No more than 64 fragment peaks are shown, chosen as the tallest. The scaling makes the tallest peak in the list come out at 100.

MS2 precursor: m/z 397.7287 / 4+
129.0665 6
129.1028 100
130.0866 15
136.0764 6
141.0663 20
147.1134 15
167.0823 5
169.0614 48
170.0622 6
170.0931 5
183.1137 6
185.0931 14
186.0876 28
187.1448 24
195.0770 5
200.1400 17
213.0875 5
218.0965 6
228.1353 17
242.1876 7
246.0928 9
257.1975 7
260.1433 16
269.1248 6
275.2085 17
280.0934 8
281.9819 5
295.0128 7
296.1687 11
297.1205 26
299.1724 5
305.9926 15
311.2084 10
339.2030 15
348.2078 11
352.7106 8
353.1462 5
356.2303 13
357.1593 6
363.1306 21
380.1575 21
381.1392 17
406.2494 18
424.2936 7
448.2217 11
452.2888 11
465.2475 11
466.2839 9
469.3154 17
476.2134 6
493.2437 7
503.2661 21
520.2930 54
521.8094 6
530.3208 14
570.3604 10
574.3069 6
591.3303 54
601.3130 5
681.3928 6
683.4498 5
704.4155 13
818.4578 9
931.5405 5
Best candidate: EGQTIKLNIANMKK
Match confidence: 99%
Elemental formula: C68H122N20O21S
Theoretical neutral mass: 1586.8814 Da
Precursor mass error: +2.7 ppm
Matched intensity: 52%
Source protein: Adaptin ear-binding coat-associated protein 2 (NECAP2, Q9NVZ3)
Organism: Homo sapiens
Observed mass: 1586.886 Da
Fragment ions: 147.1134 (y_1 +K), 275.2085 (y_2 +K), 406.2494 (y_3 +M), 520.2930 (y_4 +N), 591.3303 (y_5 +A), 296.1687 (y_5 2+), 704.4155 (y_6 +I), 352.7106 (y_6 2+), 818.4578 (y_7 +N), 931.5405 (y_8 +L), 530.3208 (y_9 2+ +K), 129.1028 (y_1-H2O), 130.0866 (y_1-NH3), 257.1975 (y_2-H2O), 503.2661 (y_4-NH3), 574.3069 (y_5-NH3), 521.8094 (y_9-NH3 2+), 169.0614 (b_2-H2O), 297.1205 (b_3-H2O), 299.1724 (int. NIA), 356.2303 (int. KLN), 469.3154 (int. IKLN)

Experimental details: Source organism: Homo sapiens. The proteins were cleaved with trypsin. Fragmented by HCD.